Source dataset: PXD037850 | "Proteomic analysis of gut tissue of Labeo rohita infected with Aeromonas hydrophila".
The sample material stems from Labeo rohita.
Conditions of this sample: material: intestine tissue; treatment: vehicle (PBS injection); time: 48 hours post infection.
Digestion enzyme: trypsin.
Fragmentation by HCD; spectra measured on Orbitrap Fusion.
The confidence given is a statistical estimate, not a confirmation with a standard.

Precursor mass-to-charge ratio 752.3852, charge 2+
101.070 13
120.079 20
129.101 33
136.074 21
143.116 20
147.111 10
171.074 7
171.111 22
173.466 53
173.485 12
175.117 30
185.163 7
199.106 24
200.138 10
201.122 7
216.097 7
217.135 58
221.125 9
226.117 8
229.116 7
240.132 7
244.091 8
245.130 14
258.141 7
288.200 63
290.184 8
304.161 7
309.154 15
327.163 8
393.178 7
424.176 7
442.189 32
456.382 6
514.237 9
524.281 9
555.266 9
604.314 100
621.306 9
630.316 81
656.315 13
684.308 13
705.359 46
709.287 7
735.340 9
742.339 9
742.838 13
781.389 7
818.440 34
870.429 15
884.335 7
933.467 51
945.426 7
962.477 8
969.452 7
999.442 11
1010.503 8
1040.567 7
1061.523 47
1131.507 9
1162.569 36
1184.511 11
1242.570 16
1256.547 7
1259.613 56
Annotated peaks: y1 175.12, y5 604.31, y6 705.36, y7 818.44, y8 933.47, y9 1061.52, y10 1162.57, y11 1259.61, y11^2 630.32, b2 245.13, y11-H2O^2 621.31, b7-H2O 781.39, a2 217.14, int. PT-CO 171.11, int. PT 199.11, int. DL-CO 201.12, int. QD-CO 216.10, int. DL 229.12, int. QD 244.09, int. PTQ-H2O 309.15, int. PTQ 327.16, int. PTQD 442.19, int. PTQDLT 656.32, imm Q 101.07, imm F 120.08
First choice: MIPTQDLTPGQFR
ID confidence: 99%
Formula: C66H106N18O20S
Calculated mass: 1502.7551 Da
Error: +0.5 ppm
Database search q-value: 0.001
From protein: Cytochrome c oxidase subunit 2 (COX2, H9C4W7)
Protein's organism: Labeo rohita
Observed mass: 1502.756 Da
Termini: one end was not made by the enzyme
Residues whose order the peaks leave open: M1-I2, P9-F12